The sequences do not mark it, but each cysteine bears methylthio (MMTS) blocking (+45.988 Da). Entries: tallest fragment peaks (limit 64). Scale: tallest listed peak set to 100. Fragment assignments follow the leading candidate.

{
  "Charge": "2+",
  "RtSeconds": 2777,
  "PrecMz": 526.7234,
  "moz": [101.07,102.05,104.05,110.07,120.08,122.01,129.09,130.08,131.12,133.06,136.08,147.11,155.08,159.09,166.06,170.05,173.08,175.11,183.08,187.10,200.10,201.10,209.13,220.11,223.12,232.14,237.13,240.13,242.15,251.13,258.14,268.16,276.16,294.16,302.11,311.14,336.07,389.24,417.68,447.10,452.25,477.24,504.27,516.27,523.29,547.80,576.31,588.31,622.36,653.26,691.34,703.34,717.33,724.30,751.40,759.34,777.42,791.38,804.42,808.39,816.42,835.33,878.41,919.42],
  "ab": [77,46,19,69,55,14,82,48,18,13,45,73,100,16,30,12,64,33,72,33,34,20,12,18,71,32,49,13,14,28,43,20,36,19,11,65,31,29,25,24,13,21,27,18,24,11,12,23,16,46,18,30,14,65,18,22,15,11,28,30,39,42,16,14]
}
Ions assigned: y1 +K 147.11 | y2 +E 276.16 | y3 +L 389.24 | y4 +D 504.27 | y5 +C 653.26 | y6 +A 724.30 | y2-H2O 258.14 | y7-NH3 835.33 | y7-H2O^2 417.68 | b3-H2O 311.14 | a1 102.05
Call: EAQACDLEK
P(correct): 0.99
Competing matches: none in contention
Elemental formula: C41H69N11O17S2 | Mass error: +0.8 ppm | Neutral mass: 1051.432 Da

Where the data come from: This one is from Gallus gallus. Sample details: strain: specific-pathogen-free White Leghorn; material: spleen; time: 4 days post-infection. Proteolytic enzyme: trypsin. The instrument was Q Exactive.